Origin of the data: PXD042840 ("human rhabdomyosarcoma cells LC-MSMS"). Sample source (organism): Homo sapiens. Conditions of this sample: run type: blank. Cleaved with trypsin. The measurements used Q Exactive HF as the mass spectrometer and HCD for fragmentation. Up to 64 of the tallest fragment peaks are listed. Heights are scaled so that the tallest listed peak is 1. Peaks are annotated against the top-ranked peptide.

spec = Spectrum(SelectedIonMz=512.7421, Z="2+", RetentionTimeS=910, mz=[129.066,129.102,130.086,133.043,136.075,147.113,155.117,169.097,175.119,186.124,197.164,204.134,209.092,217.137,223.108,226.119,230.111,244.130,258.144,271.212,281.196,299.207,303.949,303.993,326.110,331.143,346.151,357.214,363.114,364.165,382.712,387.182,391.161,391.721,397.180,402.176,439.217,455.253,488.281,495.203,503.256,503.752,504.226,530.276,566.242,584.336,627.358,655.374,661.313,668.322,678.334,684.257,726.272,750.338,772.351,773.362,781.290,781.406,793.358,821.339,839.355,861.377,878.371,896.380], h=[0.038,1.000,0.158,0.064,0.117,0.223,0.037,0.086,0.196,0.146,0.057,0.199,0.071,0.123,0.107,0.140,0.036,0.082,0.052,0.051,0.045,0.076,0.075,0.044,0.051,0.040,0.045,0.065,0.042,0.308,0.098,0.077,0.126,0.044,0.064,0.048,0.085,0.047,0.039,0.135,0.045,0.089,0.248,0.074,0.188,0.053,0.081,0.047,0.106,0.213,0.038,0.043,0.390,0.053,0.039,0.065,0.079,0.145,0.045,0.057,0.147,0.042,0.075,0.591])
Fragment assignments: 147.113 (y1), 204.134 (y2), 364.165 (y3), 495.203 (y4), 566.242 (y5), 726.272 (y6), 839.355 (y7), 896.380 (y8), 186.124 (b2), 299.207 (b3), 530.276 (b5), 661.313 (b6), 821.339 (b7), 878.371 (b8), 129.102 (y1-H2O), 130.086 (y1-NH3), 346.151 (y3-H2O), 169.097 (b2-NH3), 281.196 (b3-H2O), 402.176 (b7-H2O^2+), 271.212 (a3), 504.226 (p-NH3^2+), 331.143 (GIC(+57.02) internal), 363.114 (C(+57.02)AM internal), 133.043 (immonium C(cam))
Proposed peptides:
1) KGIC(+57.02)AMC(+57.02)GK (confident, 99%)
PTMs: carbamidomethylation on C4 and carbamidomethylation on C7
Calculated mass: 1023.4664 Da
Mass error: +3.2 ppm
Matched intensity: 61%
Backbone bonds with an ion: 8 of 8
Protein: Cysteine-rich PDZ-binding protein (CRIPT, Q9P021)
Taxon: Homo sapiens
Neutral mass: 1023.470 Da